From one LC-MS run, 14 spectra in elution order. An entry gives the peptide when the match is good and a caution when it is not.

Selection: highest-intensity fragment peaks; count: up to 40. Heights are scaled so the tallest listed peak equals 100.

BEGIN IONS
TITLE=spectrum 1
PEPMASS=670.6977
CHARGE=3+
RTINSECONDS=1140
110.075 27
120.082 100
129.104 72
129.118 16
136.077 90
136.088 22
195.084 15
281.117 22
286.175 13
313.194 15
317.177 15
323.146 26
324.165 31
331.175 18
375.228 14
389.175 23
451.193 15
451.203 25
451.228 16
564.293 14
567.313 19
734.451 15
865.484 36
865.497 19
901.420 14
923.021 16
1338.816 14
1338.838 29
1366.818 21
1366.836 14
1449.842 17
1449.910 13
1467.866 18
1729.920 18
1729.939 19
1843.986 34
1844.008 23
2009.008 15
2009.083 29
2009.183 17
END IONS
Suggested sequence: KAIASRVRGAVASVTFDDF
Confidence: tentative, 60%
Close rivals: other, tentative, 40%
Precursor neutral mass: 2009.071 Da
Ions assigned: 281.117 y(2); 1366.836 b(14); 1467.866 b(15); 734.451 b(15)++; 1729.939 b(17); 865.484 b(17)++; 1449.842 b(15)-H2O; 1338.838 a(14); 120.082 imm. F

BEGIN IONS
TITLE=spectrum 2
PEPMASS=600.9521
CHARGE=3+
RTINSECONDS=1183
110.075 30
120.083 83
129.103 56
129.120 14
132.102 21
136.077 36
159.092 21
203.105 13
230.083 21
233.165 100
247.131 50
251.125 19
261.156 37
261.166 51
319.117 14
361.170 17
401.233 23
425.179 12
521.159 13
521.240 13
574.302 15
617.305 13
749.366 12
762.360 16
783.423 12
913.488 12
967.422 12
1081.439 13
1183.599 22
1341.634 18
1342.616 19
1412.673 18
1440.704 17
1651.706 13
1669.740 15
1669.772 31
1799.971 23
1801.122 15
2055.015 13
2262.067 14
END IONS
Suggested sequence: LFMETSAKTAM[+15.9949]NVNDL
Confidence: leaning, 80%
Close rivals: LFM[+15.9949]ETSAKTAMNVNDL, doubtful, 5%
Localization is not certain.
Precursor neutral mass: 1799.834 Da
Ions assigned under the best match: 132.102 y(1); 247.131 y(2); 361.170 y(3); 261.156 b(2); 521.240 b(4); 1341.634 b(12); 1440.704 b(13); 1669.772 b(15); 762.360 b(7)-H2O; 233.165 a(2); 120.083 imm. F

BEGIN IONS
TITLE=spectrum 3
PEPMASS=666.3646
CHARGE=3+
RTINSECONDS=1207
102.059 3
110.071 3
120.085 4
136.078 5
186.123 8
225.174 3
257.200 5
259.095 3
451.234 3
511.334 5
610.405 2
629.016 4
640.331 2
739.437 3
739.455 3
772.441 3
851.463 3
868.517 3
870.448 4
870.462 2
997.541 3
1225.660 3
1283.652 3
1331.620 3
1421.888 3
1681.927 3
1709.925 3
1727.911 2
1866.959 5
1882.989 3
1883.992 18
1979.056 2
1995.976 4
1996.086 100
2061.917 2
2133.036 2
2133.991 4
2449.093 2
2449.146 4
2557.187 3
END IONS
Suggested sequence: RIQLVEEELDRAQERL
Confidence: fairly confident, 90%
Precursor neutral mass: 1996.072 Da
Ions assigned: 772.441 y(6); 1727.911 y(14); 511.334 b(4); 610.405 b(5); 739.455 b(6); 997.541 b(8); 1225.660 b(10); 1709.925 b(14); 870.448 y(7)-NH3; 851.463 b(7)-NH3

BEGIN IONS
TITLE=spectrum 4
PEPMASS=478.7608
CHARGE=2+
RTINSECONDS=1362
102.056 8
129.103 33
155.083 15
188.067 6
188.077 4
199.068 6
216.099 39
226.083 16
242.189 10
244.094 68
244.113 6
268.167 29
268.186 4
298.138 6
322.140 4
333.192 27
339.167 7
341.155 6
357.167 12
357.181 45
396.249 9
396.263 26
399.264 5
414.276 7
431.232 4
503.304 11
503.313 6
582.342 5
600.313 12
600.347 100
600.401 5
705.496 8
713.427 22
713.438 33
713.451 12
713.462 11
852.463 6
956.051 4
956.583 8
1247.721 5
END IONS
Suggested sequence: NELPGLKW
Confidence: fairly confident, 85%
Close rivals: other, doubtful, 15%
Precursor neutral mass: 955.507 Da
Ions assigned: 333.192 y(2); 503.304 y(4); 600.347 y(5); 713.438 y(6); 244.094 b(2); 357.181 b(3); 226.083 b(2)-H2O; 339.167 b(3)-H2O; 216.099 a(2); 155.083 int(PG); 242.189 int(LK); 268.167 int(LPG); 396.263 int(PGLK); 102.056 imm. E

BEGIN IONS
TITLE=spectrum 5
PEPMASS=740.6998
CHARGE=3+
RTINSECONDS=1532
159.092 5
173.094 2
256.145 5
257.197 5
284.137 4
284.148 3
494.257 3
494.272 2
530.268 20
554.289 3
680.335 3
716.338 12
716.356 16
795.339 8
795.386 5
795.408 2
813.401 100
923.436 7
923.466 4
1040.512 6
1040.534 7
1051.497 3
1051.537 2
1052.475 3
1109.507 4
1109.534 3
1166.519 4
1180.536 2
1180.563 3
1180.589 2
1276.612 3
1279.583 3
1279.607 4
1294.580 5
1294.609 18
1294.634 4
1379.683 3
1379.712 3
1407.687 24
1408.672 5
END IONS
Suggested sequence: KPPLADGEDWAGGLPWGGRSPG
Confidence: fairly confident, 90%
Precursor neutral mass: 2219.078 Da
Ions assigned: 173.094 y(2); 530.268 y(6); 716.356 y(7); 813.401 y(8); 1040.534 y(11); 923.436 b(9); 1109.534 b(10); 1180.563 b(11); 1294.609 b(13); 1407.687 b(14); 795.386 y(8)-H2O; 1276.612 b(13)-H2O; 159.092 imm. W

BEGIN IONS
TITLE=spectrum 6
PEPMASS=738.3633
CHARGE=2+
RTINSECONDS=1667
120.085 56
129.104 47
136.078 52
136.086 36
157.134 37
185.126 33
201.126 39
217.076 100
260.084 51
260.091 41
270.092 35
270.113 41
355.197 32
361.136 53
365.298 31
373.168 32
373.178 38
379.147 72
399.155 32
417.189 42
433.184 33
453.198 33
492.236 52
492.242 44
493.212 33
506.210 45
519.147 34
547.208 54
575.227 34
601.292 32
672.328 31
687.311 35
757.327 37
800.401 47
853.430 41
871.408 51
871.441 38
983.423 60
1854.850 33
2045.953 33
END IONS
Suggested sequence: ALSEAEAQALLSGDT
Confidence: fairly confident, 90%
Precursor neutral mass: 1474.712 Da
Ions assigned: 379.147 y(4); 492.236 y(5); 185.126 b(2); 601.292 b(6); 672.328 b(7); 871.408 b(9); 361.136 y(4)-H2O; 157.134 a(2); 260.091 int(SGD)

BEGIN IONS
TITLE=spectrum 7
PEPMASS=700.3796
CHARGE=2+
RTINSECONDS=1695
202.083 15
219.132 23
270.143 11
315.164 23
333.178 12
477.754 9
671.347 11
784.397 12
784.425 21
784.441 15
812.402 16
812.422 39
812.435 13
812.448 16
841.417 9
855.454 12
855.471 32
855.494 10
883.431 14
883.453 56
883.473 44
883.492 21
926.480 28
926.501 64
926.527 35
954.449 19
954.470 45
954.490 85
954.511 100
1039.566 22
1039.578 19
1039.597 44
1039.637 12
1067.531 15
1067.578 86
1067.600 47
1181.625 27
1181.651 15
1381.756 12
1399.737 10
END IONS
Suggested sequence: EDRLGGAIAAINSI
Confidence: fairly confident, 90%
Precursor neutral mass: 1398.745 Da
Ions assigned: 219.132 y(2); 333.178 y(3); 812.422 b(8); 883.473 b(9); 954.490 b(10); 477.754 b(10)++; 1067.578 b(11); 1181.625 b(12); 315.164 y(3)-H2O; 812.448 y(9)-NH3; 784.425 a(8); 855.471 a(9); 926.501 a(10)

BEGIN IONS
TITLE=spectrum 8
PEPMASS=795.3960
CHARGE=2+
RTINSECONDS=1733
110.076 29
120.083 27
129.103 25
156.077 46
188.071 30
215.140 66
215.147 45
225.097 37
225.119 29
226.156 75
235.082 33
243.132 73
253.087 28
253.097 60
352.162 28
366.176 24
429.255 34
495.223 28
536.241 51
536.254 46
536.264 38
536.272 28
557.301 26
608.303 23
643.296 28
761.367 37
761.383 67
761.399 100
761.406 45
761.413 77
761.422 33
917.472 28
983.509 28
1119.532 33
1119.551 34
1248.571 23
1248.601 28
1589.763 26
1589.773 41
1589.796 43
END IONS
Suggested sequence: ELVESDGVPKPSFW
Confidence: confident, 99%
Precursor neutral mass: 1588.777 Da
Ions assigned: 352.162 y(2); 536.254 y(4); 761.399 y(6); 917.472 y(8); 1119.551 y(10); 1248.601 y(11); 243.132 b(2); 225.119 b(2)-H2O; 215.140 a(2); 1589.796 prec; 120.083 imm. F

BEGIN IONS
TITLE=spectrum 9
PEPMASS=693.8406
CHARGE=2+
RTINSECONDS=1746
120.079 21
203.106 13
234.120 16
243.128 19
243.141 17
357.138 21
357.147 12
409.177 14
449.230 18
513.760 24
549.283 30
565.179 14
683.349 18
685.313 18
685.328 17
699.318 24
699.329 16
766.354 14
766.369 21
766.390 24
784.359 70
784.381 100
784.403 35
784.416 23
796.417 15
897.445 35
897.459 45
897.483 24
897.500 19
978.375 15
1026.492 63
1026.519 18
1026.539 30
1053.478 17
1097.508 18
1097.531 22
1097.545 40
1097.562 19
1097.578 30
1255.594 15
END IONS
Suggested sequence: TPGSDVAGVIEAVGD
Confidence: fairly confident, 90%
Precursor neutral mass: 1385.667 Da
Ions assigned: 685.313 b(8); 784.381 b(9); 897.459 b(10); 1097.545 b(12); 766.369 b(9)-H2O; 685.328 prec-NH3++; 357.138 int(PGSD)

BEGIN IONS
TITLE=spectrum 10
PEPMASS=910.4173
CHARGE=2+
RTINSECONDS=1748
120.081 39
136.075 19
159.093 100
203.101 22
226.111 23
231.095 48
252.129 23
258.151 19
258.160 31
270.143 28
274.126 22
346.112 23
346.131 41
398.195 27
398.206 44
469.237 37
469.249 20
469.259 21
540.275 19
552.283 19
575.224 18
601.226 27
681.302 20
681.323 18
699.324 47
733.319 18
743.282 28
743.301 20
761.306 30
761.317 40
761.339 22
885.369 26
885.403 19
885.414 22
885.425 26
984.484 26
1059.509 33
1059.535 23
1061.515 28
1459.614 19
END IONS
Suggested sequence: TEDWSAAPTAQATEWVG
Confidence: fairly confident, 90%
Precursor neutral mass: 1818.820 Da
Ions assigned: 1059.509 y(10); 231.095 b(2); 346.131 b(3); 761.306 b(7); 1459.614 b(14); 601.226 b(5)-H2O; 743.301 b(7)-H2O; 203.101 a(2); 270.143 int(APT); 469.237 int(PTAQA); 159.093 imm. W

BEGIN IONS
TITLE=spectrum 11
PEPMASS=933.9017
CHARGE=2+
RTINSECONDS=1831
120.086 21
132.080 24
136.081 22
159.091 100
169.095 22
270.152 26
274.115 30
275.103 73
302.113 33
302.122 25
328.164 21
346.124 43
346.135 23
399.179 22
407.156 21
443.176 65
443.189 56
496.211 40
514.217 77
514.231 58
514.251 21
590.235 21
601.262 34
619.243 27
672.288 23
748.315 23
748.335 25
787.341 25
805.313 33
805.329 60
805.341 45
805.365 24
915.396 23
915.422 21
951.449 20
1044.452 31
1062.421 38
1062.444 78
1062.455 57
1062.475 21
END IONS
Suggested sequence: FPTEDWSAQPATEDWS
Confidence: tentative, 60%
Close rivals: other, tentative, 40%
Precursor neutral mass: 1865.789 Da
Ions assigned: 407.156 y(3); 805.341 y(7); 590.235 b(5); 1062.455 b(9); 274.115 y(2)-H2O; 619.243 y(5)-H2O; 787.341 y(7)-H2O; 915.396 y(8)-H2O; 328.164 b(3)-H2O; 1044.452 b(9)-H2O; 346.124 int(TED); 443.176 int(PTED); 514.217 int(PATED); 159.091 imm. W

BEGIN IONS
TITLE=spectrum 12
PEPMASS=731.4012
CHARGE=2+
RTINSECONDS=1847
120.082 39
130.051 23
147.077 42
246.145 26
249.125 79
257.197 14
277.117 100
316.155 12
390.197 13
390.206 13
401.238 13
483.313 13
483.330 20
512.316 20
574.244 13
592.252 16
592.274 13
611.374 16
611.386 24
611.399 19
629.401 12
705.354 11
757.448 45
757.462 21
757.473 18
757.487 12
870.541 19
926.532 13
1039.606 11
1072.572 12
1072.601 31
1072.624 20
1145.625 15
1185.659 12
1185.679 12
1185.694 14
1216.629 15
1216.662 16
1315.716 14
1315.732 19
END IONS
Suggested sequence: FEISDIGAKIAAVQ
Confidence: confident, 99%
Precursor neutral mass: 1460.788 Da
Ions assigned: 147.077 y(1); 246.145 y(2); 629.401 y(6); 757.462 y(8); 870.541 y(9); 1072.601 y(11); 1185.679 y(12); 277.117 b(2); 390.206 b(3); 592.252 b(5); 705.354 b(6); 1145.625 b(11); 1216.662 b(12); 1315.732 b(13); 130.051 y(1)-NH3; 574.244 b(5)-H2O; 249.125 a(2); 120.082 imm. F

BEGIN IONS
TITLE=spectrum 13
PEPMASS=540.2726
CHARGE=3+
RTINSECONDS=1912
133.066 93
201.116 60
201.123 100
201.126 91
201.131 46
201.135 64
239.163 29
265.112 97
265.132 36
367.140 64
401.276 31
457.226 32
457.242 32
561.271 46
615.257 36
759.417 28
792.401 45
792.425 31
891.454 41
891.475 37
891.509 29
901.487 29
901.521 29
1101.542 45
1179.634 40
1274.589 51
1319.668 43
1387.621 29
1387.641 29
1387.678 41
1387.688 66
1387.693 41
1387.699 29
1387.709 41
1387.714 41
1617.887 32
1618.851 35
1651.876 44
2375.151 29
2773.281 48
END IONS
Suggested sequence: DIEEAGIVAREFGVN
Confidence: fairly confident, 90%
Precursor neutral mass: 1617.796 Da
Ions assigned: 792.401 y(7); 891.475 y(8); 615.257 b(6); 1387.688 b(13); 201.123 a(2)

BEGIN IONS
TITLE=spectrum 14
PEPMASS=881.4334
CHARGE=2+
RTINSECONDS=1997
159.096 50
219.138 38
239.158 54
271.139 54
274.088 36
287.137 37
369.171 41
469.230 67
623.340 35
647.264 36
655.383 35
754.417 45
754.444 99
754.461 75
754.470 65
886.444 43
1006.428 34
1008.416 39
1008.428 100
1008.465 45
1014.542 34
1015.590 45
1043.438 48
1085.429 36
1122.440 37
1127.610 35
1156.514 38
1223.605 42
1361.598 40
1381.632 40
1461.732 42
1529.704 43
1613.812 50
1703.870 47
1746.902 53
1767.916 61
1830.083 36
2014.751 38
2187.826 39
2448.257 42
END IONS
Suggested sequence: LPSFPLVPESSSAASSGE
Confidence: tentative, 60%
Close rivals: other, tentative, 40%
Precursor neutral mass: 1760.852 Da
Ions assigned: 1008.416 y(11); 655.383 b(6); 754.444 b(7)

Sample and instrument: Sample from Homo sapiens. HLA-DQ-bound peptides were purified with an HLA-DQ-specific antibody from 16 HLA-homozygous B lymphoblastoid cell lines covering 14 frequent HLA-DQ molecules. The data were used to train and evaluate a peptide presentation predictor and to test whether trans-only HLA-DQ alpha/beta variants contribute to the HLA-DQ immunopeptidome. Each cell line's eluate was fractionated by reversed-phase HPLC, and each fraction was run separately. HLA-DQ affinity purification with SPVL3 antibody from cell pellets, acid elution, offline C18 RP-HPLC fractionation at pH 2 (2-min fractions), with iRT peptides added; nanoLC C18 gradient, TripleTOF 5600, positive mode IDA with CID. Sample details: run type: fraction series; strain: IHW09090; material: HLA-homozygous B lymphoblastoid cells; medium: RPMI with 15% fetal bovine serum and sodium pyruvate; extract: HLA-DQ-bound peptides (SPVL3 antibody affinity eluate); fraction: RP-HPLC fraction 23. The samples were not digested with a protease. These spectra were measured on TripleTOF 5600.